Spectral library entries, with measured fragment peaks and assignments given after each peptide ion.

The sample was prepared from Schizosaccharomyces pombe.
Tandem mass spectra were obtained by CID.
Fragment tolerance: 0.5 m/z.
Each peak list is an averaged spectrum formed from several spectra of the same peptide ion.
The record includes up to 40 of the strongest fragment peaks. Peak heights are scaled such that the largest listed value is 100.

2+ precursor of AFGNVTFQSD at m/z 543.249
221.20 5 y2
362.20 11 a4
369.20 5
374.30 7
438.30 15
456.50 6
470.10 5
472.20 11 b5-NH3
473.70 10
477.00 13
479.80 16
482.00 14
487.00 20
489.30 90 b5
491.80 14
494.20 13
496.30 19 y4
507.00 25
508.10 61
525.30 90
526.40 9
528.30 23
531.40 21
532.30 20
534.10 90 precursor-H2O++
535.00 22
576.20 7
579.40 5 y5-H2O
590.50 12 b6
597.20 100 y5
624.30 17
662.00 9
669.40 13
696.40 8 y6
699.40 5
737.30 21 b7
750.20 6
810.90 7
865.40 31 b8
952.40 7 b9
Posterior probability: 0.99

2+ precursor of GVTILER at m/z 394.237
129.20 3
157.10 3
175.20 2 y1
200.20 2
228.20 2
239.10 3
258.20 3 b3
304.10 5 y2
316.20 7 y5++
338.70 3
341.20 2
346.20 6
352.80 11
358.90 2
369.30 3
371.30 5 b4
376.20 5
378.80 2
382.20 2
385.00 100 precursor-H2O++
385.70 5
387.10 4
387.90 6
417.20 13 y3
426.20 4
440.30 4
477.10 7
478.30 3
484.20 3 b5
516.20 5
527.30 2
530.40 6 y4
534.70 2
559.30 6
560.30 2
613.30 2
616.50 2
630.50 3
631.30 21 y5
704.40 2
Posterior probability: 0.98

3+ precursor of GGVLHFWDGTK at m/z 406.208
169.20 1
214.10 3 b3
251.20 2
305.30 3 y3
338.30 1
342.60 1
349.10 3
353.40 3
361.90 2
368.30 27 y6-H2O++ or y9+++
377.30 3 y6++
420.30 4 y4
445.90 10 y7++
456.90 2 b8++
464.30 1
465.50 2
469.40 3
470.50 1
484.60 3
485.40 3 b9++
486.40 1
493.40 3 y8-H2O++
502.40 100 y8++
503.30 3
506.50 1
515.80 6
523.30 3
524.10 3
535.00 1
552.00 61 y9++
552.80 2
580.50 3 y10++
606.30 1
753.40 4 y6
754.30 1 y6 M+1
Posterior probability: 0.99

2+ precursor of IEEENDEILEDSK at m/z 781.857
243.20 14 b2
349.20 19 y3
373.30 17
460.20 16 y4-H2O
465.30 27
478.30 26 y4
591.30 100 y5
592.30 17 y5 M+1
599.20 14
633.50 17
659.70 13
704.50 32 y6
705.60 13 y6 M+1
712.30 15 b6-H2O
713.50 15
728.70 23
730.50 14
737.60 17
738.60 13
741.70 15
745.50 34
746.50 26
750.60 17
751.60 17
755.60 14
833.50 37 y7
842.40 13 b7-NH3
948.50 45 y8
949.40 16 y8 M+1
955.50 18 b8-NH3
972.50 32 b8
1062.60 42 y9
1063.50 17 y9 M+1
1085.60 14 b9
1191.50 36 y10
1192.50 20 y10 M+1
1214.60 16 b10
1320.60 86 y11
1321.60 40 y11 M+1
1329.50 15 b11
Posterior probability: 0.99